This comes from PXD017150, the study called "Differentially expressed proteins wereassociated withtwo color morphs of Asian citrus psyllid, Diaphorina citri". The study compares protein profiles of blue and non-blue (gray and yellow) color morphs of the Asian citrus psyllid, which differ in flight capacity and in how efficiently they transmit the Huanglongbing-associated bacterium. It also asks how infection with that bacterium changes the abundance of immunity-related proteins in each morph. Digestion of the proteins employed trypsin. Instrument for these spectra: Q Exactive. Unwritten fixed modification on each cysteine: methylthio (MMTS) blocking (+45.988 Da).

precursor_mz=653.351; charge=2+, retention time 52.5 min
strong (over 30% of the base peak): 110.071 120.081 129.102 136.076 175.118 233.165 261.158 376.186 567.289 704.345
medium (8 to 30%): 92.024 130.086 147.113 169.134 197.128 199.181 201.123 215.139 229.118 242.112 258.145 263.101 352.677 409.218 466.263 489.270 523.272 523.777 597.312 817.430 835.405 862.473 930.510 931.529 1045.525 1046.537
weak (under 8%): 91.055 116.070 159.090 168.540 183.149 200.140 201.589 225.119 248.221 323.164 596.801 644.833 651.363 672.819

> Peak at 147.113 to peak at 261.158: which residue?
With a residue mass of 114.043, asparagine (N) matches the gap of 114.045.

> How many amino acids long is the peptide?
Residue count: 11.

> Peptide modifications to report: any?
None to report.

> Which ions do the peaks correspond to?
704.345: b6+
376.186: y3+
129.102: y1-H2O+
136.076: Imm-Y
261.158: y2+
1046.537: y9-NH3+
817.430: b7+
147.113: y1+
409.218: b7++
352.677: b6++
1045.525: b9+
489.270: y4+
130.086: y1-NH3+
930.510: b8+
523.272: b9++
644.833: p-NH3++

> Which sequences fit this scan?
KNSPYNLLDNK, probability 0.85; alternatively other, probability 0.15

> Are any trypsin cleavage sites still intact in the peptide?
After K1; 1 in total.

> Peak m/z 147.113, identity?
The ion at m/z 147.113 is y1+, corresponding to the last residue (K), charge 1+.